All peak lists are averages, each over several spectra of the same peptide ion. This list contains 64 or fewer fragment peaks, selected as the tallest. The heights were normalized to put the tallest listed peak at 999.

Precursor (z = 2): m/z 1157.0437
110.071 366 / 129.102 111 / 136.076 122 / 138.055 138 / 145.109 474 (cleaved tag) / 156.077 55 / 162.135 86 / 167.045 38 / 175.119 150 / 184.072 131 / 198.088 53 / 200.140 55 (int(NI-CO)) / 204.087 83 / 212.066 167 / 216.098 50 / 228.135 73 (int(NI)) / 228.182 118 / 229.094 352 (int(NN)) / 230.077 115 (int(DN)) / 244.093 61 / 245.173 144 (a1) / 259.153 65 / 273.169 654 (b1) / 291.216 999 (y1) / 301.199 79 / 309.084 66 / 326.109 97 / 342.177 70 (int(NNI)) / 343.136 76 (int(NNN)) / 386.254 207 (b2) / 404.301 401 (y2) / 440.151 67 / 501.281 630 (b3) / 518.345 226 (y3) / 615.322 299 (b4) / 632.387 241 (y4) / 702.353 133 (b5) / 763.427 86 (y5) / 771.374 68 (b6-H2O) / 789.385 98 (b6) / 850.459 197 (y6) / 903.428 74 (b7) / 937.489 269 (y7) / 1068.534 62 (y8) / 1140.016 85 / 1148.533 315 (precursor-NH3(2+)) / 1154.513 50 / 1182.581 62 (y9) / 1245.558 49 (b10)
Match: [+144.1021]-QIDNSSNNNNMSSMNNIK[+144.1021]
Confidence: 0.99
Modified residues: an iTRAQ 4-plex tag on the N-terminus and an iTRAQ 4-plex tag on K18
Elemental formula: C85[13C]6H153N29[15N]2O35S2
Order not fixed by the main ion series: none

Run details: The sample originates from Plasmodium falciparum. Frag. method: HCD.